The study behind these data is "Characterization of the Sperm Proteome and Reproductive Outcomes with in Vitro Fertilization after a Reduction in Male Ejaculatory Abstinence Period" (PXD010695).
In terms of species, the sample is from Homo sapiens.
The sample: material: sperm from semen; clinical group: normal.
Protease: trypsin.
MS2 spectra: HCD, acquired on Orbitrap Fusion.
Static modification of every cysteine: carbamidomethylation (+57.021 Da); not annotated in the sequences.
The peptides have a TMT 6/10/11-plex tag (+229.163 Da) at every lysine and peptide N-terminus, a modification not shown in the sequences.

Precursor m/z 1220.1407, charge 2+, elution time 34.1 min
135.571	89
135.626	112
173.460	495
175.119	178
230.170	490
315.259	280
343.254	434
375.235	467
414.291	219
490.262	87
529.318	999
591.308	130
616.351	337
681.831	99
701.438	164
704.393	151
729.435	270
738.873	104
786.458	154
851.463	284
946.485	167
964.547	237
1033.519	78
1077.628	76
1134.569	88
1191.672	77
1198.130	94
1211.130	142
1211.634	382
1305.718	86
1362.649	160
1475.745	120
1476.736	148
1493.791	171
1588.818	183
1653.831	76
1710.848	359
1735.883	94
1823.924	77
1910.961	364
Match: IADSIGCSTNNILFLTDVTR
Reliability: 99%
Modified residues: only the fixed ones; Chemical formula: C102[13C]4H176N27[15N]O35S; Precursor error: -0.4 ppm; Cleavages seen: 18 of 19; From protein: Enolase-phosphatase E1 (ENOPH1, Q9UHY7); Residues: 196-215; Measured neutral mass: 2438.267 Da; Residues the ladder does not order: V18-T19
Assigned peaks:
m/z 175.12: y1
m/z 230.17: tag ion
m/z 315.26: a1
m/z 343.25: b1
m/z 375.24: y3
m/z 414.29: b2
m/z 490.26: y4
m/z 529.32: b3
m/z 591.31: y5
m/z 616.35: b4
m/z 701.44: a5
m/z 704.39: y6
m/z 729.44: b5
m/z 786.46: b6
m/z 851.46: y7
m/z 946.49: b7
m/z 964.55: y8
m/z 1033.52: b8
m/z 1077.63: y9
m/z 1134.57: b9
m/z 1191.67: y10
m/z 1211.13: parent-H2O^2
m/z 1211.63: parent-NH3^2
m/z 1305.72: y11
m/z 1362.65: b11
m/z 1475.75: b12
m/z 1476.74: b12 13C
m/z 1493.79: y13
m/z 1588.82: b13
m/z 1653.83: y14
m/z 1710.85: y15
m/z 1735.88: b14
m/z 1823.92: y16
m/z 1910.96: y17